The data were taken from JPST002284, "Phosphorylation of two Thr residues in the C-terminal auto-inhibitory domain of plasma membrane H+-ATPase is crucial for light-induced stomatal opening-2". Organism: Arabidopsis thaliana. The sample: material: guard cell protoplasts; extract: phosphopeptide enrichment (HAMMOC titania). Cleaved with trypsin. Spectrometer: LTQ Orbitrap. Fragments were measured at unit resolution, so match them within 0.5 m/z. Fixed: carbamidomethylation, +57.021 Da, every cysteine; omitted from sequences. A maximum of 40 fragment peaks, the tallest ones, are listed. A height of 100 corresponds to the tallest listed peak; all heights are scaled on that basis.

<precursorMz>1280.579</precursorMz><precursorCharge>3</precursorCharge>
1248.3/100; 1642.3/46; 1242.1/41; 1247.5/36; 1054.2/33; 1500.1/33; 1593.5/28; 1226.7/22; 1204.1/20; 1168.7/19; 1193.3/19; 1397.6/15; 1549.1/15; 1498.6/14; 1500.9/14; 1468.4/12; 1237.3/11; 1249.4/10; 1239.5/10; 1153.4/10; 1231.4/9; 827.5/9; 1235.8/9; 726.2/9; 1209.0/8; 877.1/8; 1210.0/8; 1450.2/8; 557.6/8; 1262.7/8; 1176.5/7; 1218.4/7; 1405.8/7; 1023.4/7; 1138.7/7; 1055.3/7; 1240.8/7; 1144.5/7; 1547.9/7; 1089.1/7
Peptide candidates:
1. DNLTLWTSDM[Oxidation]Q[Deamidated]DES[Phospho]PEEIKEAAAPKPAEEQKEI - 0.50
2. DNLTLWTSDM[Oxidation]QDES[Phospho]PEEIKEAAAPKPAEEQ[Deamidated]KEI - 0.35
Peak assignments, taking the likeliest candidate:
b6-NH3 or y20-H3PO4³⁺	726.2
y19²⁺	1054.2
y21-H3PO4²⁺	1153.4
y10	1168.7
b10-NH3	1176.5
y31³⁺ or b32-H3PO4³⁺	1204.1
y11	1239.5
y32³⁺	1242.1
p-H3PO4³⁺	1248.3
y24²⁺	1397.6
y26²⁺	1498.6
y27-H3PO4²⁺	1500.1
y27²⁺	1549.1
y28-H3PO4²⁺	1593.5
y28²⁺	1642.3